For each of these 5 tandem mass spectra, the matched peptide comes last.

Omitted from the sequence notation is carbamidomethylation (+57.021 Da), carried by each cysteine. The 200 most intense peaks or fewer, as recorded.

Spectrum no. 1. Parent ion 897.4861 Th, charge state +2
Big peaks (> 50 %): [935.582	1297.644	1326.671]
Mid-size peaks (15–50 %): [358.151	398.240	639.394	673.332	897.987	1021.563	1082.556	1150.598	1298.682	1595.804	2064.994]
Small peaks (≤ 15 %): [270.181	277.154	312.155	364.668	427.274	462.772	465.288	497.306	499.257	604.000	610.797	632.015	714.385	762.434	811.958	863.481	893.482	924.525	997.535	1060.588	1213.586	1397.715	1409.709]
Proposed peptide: AVVQVFEGTTGLTVSGTK
Reliability: fairly confident, 90%
Intensity explained: 24%
Peaks accounted for:
- y(13), 1297.644
- b(4), 398.240
- y(12), 1150.598
- y(11), 1021.563
- b(5), 497.306
- b(3), 270.181
- y(8), 762.434
- y(9), 863.481

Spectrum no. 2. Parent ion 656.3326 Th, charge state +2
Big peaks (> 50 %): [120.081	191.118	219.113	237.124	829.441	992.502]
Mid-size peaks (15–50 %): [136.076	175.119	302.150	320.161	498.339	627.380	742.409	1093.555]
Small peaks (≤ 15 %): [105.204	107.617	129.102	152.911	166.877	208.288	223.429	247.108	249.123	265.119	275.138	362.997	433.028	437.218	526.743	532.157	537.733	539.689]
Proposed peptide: AFTYSDEPLIR
Reliability: confident, 99%
Intensity explained: 93%
Peaks accounted for:
- y(7), 829.441
- a(2), 191.118
- imm F, 120.081
- b(2), 219.113
- y(8), 992.502
- TY-CO internal, 237.124
- y(9), 1093.555
- y(4), 498.339
- y(5), 627.380
- b(3), 320.161
- y(1), 175.119
- imm Y, 136.076
- y(6), 742.409
- b(3)-H2O, 302.150
- TY internal, 265.119
- FT internal, 249.123
- TY-H2O internal, 247.108

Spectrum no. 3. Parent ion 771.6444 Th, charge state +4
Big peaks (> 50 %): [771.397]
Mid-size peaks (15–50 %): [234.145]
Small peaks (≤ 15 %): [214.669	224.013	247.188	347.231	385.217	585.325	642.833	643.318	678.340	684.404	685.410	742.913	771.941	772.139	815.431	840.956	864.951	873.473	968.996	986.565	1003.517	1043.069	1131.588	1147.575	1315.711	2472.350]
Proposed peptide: RIDTVVM(+15.99)STQHAPDIGMNQLREEVISK
Reliability: fairly confident, 90%
Intensity explained: 19%
Peaks accounted for:
- y(2), 234.145
- y(15) 2+, 864.951
- b(3), 385.217
- b(10), 1147.575
- b(12) 2+, 678.340
- y(17) 2+, 968.996
- b(6), 684.404
- y(3), 347.231

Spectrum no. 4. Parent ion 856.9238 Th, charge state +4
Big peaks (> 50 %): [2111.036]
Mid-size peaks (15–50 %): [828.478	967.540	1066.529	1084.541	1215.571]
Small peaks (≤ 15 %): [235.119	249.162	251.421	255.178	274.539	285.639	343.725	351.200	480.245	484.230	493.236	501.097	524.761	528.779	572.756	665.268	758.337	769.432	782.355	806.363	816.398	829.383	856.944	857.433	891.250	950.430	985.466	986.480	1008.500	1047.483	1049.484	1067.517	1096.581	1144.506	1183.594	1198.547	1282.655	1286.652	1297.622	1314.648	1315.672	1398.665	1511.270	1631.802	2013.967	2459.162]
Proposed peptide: QVGGDRADVSVMVPPGVEPHDWEPTPQQIQR
Reliability: fairly confident, 90%
Intensity explained: 74%
Peaks accounted for:
- y(18), 2111.036
- y(8), 967.540
- b(11), 1084.541
- y(29) 3+, 1066.529
- b(12), 1215.571
- b(13), 1314.648
- y(13), 1631.802
- y(17), 2013.967
- PPGVE internal, 480.245
- y(10), 1282.655
- y(6), 769.432
- a(13), 1286.652
- b(10)-H2O 2+, 484.230
- b(11)-NH3, 1067.517
- y(13) 2+, 816.398
- b(12)-NH3, 1198.547
- b(10), 985.466
- b(10) 2+, 493.236
- y(9), 1096.581
- b(13)-NH3, 1297.622
- PHDWE internal, 665.268
- b(8)-NH3, 782.355
- PH internal, 235.119

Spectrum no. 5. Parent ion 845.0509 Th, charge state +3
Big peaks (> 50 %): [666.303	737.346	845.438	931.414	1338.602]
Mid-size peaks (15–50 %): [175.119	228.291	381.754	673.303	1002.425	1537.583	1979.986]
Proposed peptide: SLKDNDCKYAPYFGHAYCPAR
Reliability: fairly confident, 90%
Intensity explained: 60%
Peaks accounted for:
- y(6), 737.346
- y(5), 666.303
- y(8), 931.414
- y(11), 1338.602
- b(6), 673.303
- y(1), 175.119

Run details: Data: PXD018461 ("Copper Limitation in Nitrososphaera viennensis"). Material from Nitrososphaera viennensis EN76 was analysed. Digestion: trypsin. Run on Q Exactive Plus. Processing: isotope clusters collapsed and converted to charge 1; other peaks left as measured.